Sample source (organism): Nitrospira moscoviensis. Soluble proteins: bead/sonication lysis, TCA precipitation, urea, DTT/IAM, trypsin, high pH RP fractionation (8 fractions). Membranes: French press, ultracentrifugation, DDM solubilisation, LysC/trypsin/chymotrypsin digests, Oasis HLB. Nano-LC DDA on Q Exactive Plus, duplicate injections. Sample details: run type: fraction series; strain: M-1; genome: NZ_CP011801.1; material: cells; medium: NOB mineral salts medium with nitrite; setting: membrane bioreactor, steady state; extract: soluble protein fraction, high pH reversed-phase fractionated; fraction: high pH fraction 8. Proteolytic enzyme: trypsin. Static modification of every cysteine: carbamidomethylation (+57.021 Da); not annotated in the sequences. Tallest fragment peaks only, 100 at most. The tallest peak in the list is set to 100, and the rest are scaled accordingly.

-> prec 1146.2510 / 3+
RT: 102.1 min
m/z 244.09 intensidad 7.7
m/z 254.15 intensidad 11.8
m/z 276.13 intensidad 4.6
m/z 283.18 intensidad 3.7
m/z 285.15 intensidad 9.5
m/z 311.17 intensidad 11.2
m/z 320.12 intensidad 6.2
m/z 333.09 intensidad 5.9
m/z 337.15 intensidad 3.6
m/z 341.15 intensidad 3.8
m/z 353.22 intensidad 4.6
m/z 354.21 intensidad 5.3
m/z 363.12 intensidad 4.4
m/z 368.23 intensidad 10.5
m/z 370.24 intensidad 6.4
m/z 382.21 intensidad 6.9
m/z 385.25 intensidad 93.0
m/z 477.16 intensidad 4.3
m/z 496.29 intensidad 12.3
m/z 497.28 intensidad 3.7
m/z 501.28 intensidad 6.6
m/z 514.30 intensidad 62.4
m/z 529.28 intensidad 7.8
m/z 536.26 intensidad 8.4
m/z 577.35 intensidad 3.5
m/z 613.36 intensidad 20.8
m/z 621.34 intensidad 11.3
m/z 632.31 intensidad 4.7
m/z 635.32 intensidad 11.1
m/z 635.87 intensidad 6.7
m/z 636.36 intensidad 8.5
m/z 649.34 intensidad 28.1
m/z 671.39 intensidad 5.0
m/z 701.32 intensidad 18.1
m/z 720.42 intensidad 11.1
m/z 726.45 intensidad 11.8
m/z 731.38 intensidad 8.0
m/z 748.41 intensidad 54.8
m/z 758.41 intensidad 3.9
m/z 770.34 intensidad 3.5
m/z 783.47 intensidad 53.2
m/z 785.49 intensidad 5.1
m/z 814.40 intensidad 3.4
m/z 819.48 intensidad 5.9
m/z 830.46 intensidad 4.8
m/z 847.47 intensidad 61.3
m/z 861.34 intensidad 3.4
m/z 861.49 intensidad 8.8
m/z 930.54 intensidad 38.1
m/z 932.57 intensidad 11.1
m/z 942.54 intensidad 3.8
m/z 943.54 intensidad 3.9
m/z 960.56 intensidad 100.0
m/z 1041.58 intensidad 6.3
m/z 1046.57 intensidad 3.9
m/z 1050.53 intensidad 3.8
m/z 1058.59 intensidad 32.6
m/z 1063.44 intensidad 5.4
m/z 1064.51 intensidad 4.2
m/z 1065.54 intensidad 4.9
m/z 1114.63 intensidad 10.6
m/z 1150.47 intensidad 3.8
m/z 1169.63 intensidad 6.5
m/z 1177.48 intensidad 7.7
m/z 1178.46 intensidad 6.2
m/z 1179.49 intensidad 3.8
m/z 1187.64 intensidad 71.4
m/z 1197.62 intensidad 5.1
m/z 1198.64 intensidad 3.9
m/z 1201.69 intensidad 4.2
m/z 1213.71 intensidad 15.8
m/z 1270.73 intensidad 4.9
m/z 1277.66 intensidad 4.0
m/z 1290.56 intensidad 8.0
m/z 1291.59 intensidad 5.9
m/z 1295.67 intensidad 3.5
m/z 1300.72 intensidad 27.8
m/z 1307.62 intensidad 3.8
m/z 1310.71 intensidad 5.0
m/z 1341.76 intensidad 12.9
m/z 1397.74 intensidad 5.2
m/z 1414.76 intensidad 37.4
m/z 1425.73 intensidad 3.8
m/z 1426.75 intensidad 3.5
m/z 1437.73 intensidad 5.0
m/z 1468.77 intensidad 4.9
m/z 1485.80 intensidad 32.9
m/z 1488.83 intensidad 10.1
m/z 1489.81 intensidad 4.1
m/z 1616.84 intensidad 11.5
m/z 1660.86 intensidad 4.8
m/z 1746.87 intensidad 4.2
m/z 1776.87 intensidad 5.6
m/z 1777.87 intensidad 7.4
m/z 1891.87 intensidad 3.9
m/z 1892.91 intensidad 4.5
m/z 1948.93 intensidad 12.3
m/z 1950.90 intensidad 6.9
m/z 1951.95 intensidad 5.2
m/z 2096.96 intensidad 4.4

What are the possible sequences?
VIGNAGHVVLPGVGAFGDCMANIEQFGLVEPIR
Certainty: 0.99
Other possibilities: n/a

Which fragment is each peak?
ion	m/z
b10	960.56
y3	385.25
y10	1187.64
y4	514.30
b9	847.47
b8	748.41
y7	783.47
y8	930.54
y12	1414.76
y13	1485.80
y9	1058.59
b7	649.34
y11	1300.72
y5	613.36
b13	1213.71
b15	1341.76
y4-H2O	496.29
y17	1948.93
int(PGV)	254.15
y6	726.45
y14	1616.84
a7	621.34
int(PGVG)	311.17
a8	720.42
b12	1114.63
y3-NH3	368.23
b16	1488.83
int(IGN)	285.15
b8-NH3	731.38
int(PGVGAF)	529.28
y15 13C	1777.87
int(PGVGA)	382.21
b14++	635.87
y10-H2O	1169.63
y9-NH3	1041.58
int(FGD)	320.12
int(GDC)	333.09
a9	819.48
y15	1776.87
y12-NH3	1397.74
b20	1951.95
b15++	671.39
b14	1270.73
y13-NH3	1468.77
b18	1660.86
b7-NH3	632.31
int(QF)	276.13
int(CMA)	363.12
b10-NH3	943.54

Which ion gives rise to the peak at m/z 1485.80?
You are looking at y13 at m/z 1485.80, which corresponds to the last 13 residues (ANIEQFGLVEPIR), charge 1+.